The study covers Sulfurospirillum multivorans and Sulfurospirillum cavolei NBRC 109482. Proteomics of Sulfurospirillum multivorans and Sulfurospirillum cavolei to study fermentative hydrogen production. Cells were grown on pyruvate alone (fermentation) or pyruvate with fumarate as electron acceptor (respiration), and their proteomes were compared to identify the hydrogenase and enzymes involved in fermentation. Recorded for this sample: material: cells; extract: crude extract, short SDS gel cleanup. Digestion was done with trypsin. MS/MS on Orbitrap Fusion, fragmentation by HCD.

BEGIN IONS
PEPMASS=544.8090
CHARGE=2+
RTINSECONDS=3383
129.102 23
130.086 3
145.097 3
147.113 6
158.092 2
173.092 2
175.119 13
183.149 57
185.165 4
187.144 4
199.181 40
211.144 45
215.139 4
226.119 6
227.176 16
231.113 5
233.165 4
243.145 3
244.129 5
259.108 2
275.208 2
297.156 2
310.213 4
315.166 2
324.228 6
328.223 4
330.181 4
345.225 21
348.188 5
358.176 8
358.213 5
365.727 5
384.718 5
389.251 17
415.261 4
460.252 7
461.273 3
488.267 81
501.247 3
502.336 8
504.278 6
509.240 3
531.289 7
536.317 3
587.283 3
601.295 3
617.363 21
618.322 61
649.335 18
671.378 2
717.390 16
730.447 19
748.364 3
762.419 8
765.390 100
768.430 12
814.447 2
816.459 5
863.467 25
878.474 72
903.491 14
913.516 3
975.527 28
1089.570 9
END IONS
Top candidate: LPLFNDTLR
Match probability: 0.99
Next best: -
Theoretical neutral mass: 1087.6026 Da | Bond coverage: 7 of 8 | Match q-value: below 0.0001 | Protein: RNA polymerase sigma factor SigA (rpoD, A0AA86ANB5) | Organism: Sulfurospirillum multivorans | Neutral mass: 1087.603 Da
Fragment annotation: 765.390 (y6), 488.267 (y8^2+), 878.474 (y7), 618.322 (y5), 183.149 (a2), 211.144 (b2), 975.527 (y8), 389.251 (y3), 175.119 (y1), 504.278 (y4), 324.228 (b3), 244.129 (y4-NH3^2+), 358.213 (int(PLF)), 187.144 (int(TL-CO)), 215.139 (int(TL)), 748.364 (y6-NH3), 587.283 (int(PLFND)), 601.295 (y5-NH3), 158.092 (y1-NH3)
Probably co-isolated: LLTLGMLSNK (2+, m/z 545.32): 147.113 (y1), 227.176 (b2), 328.223 (b3), 348.188 (y3), 461.273 (y4), 649.335 (y6), 762.419 (y7), 863.467 (y8)